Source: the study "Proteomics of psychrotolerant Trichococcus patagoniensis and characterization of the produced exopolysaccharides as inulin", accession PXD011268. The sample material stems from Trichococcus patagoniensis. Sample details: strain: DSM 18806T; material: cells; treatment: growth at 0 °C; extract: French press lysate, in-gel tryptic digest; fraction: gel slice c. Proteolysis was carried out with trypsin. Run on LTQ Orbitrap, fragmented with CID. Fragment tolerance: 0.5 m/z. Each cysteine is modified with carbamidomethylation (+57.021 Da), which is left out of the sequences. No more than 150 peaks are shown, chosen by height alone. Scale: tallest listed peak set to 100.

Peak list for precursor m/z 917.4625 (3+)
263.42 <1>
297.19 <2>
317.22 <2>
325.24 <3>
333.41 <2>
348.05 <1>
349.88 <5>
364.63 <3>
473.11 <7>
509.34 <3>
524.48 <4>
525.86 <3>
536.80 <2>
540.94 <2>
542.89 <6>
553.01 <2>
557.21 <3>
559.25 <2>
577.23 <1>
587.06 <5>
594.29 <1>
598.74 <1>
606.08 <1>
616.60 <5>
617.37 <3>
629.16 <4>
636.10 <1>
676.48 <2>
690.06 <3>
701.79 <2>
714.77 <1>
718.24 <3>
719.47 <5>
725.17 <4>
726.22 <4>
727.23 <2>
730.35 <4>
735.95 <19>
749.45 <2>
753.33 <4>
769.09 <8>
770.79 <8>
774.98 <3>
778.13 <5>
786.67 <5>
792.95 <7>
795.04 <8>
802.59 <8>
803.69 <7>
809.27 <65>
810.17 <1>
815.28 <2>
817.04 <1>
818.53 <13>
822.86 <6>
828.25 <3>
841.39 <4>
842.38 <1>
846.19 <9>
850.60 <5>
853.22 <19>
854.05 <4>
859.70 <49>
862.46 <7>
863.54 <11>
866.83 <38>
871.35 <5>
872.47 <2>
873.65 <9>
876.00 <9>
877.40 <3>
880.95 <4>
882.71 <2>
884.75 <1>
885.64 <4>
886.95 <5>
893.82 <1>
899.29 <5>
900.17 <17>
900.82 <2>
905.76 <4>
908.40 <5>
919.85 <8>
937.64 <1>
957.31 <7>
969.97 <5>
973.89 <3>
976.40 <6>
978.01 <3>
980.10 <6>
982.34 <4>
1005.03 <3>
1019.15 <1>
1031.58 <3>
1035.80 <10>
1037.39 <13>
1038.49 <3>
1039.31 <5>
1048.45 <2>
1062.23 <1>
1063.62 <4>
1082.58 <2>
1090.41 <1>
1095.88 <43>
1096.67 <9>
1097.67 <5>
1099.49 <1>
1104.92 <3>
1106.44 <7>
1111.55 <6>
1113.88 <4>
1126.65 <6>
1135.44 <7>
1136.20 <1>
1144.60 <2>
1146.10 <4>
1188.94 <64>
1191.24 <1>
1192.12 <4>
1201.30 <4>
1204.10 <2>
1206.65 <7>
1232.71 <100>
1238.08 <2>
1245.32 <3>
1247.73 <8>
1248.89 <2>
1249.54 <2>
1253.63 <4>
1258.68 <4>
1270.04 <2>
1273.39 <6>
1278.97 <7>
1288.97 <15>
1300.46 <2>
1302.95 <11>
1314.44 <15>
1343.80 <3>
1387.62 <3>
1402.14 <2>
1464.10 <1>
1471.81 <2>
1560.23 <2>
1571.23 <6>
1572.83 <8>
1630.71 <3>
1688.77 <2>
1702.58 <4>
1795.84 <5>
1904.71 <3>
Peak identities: y12 at 1314.44; y13^2 at 735.95; y14^2 at 809.27; y15^2 at 866.83; y19^2 at 1095.88; y20^2 at 1188.94; y21^2 at 1232.71; y22^2 at 1288.97; y22^3 at 859.70; b21^2 at 1201.30
Peptide call: TALSWDNQTDFRPLVEADEVIMAK selected as M+1
Posterior probability: 0.90
Modifications: none
Calculated monoisotopic mass: 2748.3429 Da
From protein: Adenylosuccinate lyase (C8U37_11340, A0A2T5IIG7)
Residues: 379-402
Taxon: Trichococcus patagoniensis
Residues whose order the peaks leave open: T1-A2, D6-T9, P13-I21, M22-K24